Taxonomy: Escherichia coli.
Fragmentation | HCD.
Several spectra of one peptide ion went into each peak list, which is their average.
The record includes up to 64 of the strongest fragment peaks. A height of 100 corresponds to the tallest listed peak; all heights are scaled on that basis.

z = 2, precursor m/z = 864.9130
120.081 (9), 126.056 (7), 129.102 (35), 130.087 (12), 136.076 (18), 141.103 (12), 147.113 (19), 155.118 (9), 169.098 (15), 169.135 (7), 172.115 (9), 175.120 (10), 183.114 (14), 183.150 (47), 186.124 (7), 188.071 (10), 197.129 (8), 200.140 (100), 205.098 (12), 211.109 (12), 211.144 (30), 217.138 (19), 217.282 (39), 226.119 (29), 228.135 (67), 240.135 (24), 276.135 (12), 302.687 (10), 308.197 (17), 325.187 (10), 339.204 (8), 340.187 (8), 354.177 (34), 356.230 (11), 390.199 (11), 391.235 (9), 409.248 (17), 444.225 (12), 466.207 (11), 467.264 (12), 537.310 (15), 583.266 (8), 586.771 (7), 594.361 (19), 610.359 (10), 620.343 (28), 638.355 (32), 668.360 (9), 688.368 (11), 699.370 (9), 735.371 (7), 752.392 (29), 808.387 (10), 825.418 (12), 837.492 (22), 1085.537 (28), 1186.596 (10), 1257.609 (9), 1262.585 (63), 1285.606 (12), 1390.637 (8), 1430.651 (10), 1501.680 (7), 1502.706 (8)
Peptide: NLASEEPYHNALNEK [0.99]
Modifications: none
Molecular formula: C74H113N21O27
Monoisotopic mass: 1727.8115 Da
Peak annotations: 200.14 is a2; 228.14 is b2; 129.10 is y1-H2O; 1085.54 is y9; 147.11 is y1; 136.08 is Y immonium; 130.09 is y1-NH3; 825.42 is y7; 211.11 is b2-NH3; 688.37 is y6; 390.20 is y3; 1430.65 is y12; 808.39 is y7-NH3; 1502.71 is y13 isotope; 583.27 is internal PYHNA; 1501.68 is y13